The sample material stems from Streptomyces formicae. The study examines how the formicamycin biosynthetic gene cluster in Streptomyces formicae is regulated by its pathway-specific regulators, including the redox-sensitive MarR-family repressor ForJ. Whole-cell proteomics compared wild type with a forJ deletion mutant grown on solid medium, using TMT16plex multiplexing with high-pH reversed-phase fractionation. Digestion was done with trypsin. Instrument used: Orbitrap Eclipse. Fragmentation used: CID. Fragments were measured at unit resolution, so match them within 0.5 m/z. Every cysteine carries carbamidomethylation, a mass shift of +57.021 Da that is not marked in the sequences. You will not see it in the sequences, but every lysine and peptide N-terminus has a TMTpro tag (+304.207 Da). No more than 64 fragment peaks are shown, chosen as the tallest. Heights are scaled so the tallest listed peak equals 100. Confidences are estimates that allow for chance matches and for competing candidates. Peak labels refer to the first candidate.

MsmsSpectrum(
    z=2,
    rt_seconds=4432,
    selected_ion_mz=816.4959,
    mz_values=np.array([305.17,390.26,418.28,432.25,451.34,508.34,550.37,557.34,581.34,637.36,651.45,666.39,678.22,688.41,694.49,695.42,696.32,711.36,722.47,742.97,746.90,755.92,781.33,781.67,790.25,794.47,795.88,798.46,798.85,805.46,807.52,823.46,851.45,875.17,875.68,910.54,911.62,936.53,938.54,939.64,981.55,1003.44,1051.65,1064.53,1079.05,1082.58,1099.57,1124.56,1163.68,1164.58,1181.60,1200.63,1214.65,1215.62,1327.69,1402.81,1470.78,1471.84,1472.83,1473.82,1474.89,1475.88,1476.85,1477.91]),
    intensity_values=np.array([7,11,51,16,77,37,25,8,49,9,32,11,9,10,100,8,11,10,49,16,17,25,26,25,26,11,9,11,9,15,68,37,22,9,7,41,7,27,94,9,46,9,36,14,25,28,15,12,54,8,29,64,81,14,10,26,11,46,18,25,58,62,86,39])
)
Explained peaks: y1 (451.34); y2 (550.37); y3 (651.45); y4 (722.47); y5 (851.45); y6 (938.54); y7 (1051.65); y8 (1214.65); b1 (418.28); b2 (581.34); b3 (694.49); b4 (781.33); b5 (910.54); b6 (981.55); b7 (1082.58); b8 (1181.60); b7-H2O (1064.53); b8-H2O (1163.68); a1 (390.26); a3 (666.39); parent-H2O++ (807.52); b3 iso1 (695.42); b5 iso1 (911.62); y6 iso1 (939.64); b8-H2O iso1 (1164.58); y8 iso1 (1215.62)
Hits:
  LYISEATVK | confident
Modified residues: only the fixed ones
Precursor mass error: -1.1 ppm
Explained intensity: 53%
Backbone bonds with an ion: 8 of 8
Protein match: DNA-binding response regulator, LuxR family (KY5_4910, A0A291QEE1)
Location: 187-195
Organism: Streptomyces formicae